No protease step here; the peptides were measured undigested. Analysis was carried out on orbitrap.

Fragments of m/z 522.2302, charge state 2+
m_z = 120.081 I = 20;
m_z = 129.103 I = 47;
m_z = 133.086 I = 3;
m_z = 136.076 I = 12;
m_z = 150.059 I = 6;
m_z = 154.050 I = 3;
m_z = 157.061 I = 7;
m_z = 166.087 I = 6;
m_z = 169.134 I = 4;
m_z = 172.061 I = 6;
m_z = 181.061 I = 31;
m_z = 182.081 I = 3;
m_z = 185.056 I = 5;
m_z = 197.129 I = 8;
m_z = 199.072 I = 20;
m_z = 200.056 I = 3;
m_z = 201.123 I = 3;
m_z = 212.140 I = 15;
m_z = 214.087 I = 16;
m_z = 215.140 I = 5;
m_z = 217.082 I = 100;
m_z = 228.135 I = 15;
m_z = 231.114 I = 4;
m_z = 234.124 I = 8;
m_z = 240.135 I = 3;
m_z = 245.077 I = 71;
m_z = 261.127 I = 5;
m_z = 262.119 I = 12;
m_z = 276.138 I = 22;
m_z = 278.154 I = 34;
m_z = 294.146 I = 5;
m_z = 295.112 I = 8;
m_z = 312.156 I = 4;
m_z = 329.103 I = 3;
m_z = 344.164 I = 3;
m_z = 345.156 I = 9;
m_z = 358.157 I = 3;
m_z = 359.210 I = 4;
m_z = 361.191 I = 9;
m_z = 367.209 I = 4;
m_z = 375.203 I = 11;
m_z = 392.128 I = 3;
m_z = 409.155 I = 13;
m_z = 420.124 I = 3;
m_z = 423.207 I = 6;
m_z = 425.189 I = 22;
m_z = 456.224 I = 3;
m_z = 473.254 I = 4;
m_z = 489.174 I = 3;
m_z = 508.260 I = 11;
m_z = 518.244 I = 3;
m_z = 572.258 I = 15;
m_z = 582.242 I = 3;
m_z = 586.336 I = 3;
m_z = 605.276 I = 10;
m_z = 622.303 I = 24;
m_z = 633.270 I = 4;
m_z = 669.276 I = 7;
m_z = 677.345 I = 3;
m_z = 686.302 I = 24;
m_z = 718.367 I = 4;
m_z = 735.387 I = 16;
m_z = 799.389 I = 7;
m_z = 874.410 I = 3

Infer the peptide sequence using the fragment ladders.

The precursor has m/z 522.2302 and charge 2+, which gives a neutral mass of 1042.446 Da.

Starting from water plus a proton (19.018), the y series reads from the C-terminus:
y1 150.059: +131.041 = M
y2 278.154: +128.095 = K
y3 425.189: +147.035 = M(+15.99)
y4 572.258: +147.069 = F
y5 686.302: +114.044 = N
y6 799.389: +113.087 = L/I
From the last y ion to the whole peptide (MH+): 244.06 = a mass that would fit D + E

What the steps support is <244.06>LNFM(ox)KM; they leave the rest open. L is written for L/I.

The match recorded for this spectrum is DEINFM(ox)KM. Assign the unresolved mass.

244.06 = DE (calculated 244.070)
Its calculated mass is 1042.446 Da, and the precursor gives 1042.446.

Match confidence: very strong, 98%
Matched peaks:
120.081 → imm. F
150.059 → y1
217.082 → a2
228.135 → int. IN
234.124 → int. NF-CO
245.077 → b2
261.127 → y2-NH3
262.119 → int. NF
276.138 → int. M(ox)K
278.154 → y2
295.112 → int. FM(ox)
361.191 → y3-CH4SO
375.203 → int. INF
409.155 → int. NFM(ox)
423.207 → int. FM(ox)K
425.189 → y3
508.260 → y4-CH4SO
572.258 → y4
622.303 → y5-CH4SO
669.276 → y5-NH3
686.302 → y5
735.387 → y6-CH4SO
799.389 → y6